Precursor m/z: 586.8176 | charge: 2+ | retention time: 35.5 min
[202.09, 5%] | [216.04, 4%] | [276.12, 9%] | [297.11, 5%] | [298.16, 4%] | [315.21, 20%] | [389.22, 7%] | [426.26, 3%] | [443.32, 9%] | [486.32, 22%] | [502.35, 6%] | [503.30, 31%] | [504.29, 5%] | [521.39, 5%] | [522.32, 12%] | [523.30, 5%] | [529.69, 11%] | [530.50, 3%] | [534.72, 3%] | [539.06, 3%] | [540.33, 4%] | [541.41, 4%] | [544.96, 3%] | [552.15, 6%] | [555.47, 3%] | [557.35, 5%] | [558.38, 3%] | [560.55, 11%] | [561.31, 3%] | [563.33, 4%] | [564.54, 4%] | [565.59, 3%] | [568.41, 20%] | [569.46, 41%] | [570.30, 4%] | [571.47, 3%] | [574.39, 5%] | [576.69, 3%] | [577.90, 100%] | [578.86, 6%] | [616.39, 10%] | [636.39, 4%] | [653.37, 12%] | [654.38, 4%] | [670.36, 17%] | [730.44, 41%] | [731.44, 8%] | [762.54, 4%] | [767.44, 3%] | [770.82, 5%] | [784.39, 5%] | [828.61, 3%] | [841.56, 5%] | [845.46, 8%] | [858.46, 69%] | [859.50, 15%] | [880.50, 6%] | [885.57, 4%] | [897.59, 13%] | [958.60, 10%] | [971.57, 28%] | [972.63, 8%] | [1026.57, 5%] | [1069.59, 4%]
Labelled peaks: y2 +EK (276.12), y3 +I (389.22), y4 +N (503.30), y5 +I (616.39), y6 +N (730.44), y7 +Q (858.46), y8 +L (971.57), y9^2 +S (529.69), b2 +NS (202.09), b3 +L (315.21), b4 +Q (443.32), b5 +N (557.35), b6 +I (670.36), b7 +N (784.39), b8 +I (897.59), b9 +E (1026.57), y7-NH3 (841.56), b3-H2O (297.11), b4-NH3 (426.26), b5-NH3 (540.33), b6-NH3 (653.37), b7-NH3 (767.44), b8-NH3 (880.50), y8^2 or y4-NH3 (486.32), p-H2O^2 (577.90), y4 isotope (504.29), b6-NH3 isotope (654.38), y6 isotope (731.44), y7 isotope (859.50), y8 isotope (972.63)
Rank 1: NSLQNINIEK (99%)
PTMs: none
Share of listed intensity explained: 69%
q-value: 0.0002

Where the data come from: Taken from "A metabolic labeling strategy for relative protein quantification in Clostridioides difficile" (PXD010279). The sample comes from Clostridioides difficile 630. Conditions of this sample: strain: 630Δerm; material: cells; extract: cytosolic protein fraction; medium: brain heart infusion (BHI) complex medium; time: late exponential phase; internal standard: 15N-labelled cells grown on 15N-CDCM. The protease here was trypsin. Mass spectrometer: LTQ Orbitrap Velos. Fragmentation method: CID. Expect fragment mass errors of up to 0.5 m/z.